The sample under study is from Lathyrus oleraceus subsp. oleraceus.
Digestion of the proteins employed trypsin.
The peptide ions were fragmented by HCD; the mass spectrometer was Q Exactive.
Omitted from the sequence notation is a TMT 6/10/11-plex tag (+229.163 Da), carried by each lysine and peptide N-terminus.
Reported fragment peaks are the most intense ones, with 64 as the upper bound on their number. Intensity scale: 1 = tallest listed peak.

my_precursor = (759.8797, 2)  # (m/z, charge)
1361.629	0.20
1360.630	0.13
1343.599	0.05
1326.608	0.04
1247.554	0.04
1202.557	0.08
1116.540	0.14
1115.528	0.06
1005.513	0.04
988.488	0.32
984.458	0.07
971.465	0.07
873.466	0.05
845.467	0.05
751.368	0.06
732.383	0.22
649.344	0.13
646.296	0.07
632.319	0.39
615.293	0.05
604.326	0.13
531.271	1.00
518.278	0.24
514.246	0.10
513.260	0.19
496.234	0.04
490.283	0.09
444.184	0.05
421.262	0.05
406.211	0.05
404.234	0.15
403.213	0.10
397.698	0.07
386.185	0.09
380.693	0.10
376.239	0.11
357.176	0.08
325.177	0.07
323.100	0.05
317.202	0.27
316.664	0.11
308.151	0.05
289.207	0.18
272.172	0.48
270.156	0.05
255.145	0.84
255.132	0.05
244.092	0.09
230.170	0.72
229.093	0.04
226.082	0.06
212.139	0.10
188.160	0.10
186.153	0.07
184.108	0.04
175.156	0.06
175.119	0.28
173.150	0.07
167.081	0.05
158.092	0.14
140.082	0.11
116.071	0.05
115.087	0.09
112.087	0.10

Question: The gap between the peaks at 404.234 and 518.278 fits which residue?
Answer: Gap of 114.044 observed, consistent with residue mass 114.043 for asparagine (N).

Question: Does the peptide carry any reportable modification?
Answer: No.

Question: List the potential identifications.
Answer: SSNNQLDQMPR [0.99]

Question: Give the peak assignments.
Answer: imm R-NH3 at 112.09; y1-NH3 at 158.09; y1 at 175.12; int(NN) at 229.09; intact tag at 230.17; int(DQ) at 244.09; y2-NH3 at 255.15; y2 at 272.17; a1 at 289.21; b1 at 317.20; int(QLD) at 357.18; a2 at 376.24; y3-NH3 at 386.19; y3 at 403.21; b2 at 404.23; int(SNNQ) at 444.18; a3 at 490.28; y4-H2O at 513.26; y4-NH3 at 514.25; b3 at 518.28; y4 at 531.27; a4 at 604.33; b4-NH3 at 615.29; b4 at 632.32; y5 at 646.30; p-NH3++ at 751.37; a6 at 845.47; b6 at 873.47; b7-NH3 at 971.47; y8-NH3 at 984.46; b7 at 988.49; y9 at 1115.53; b8 at 1116.54; y10 at 1202.56

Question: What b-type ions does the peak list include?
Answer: b1, b2, b3, b4, b6, b7 and b8.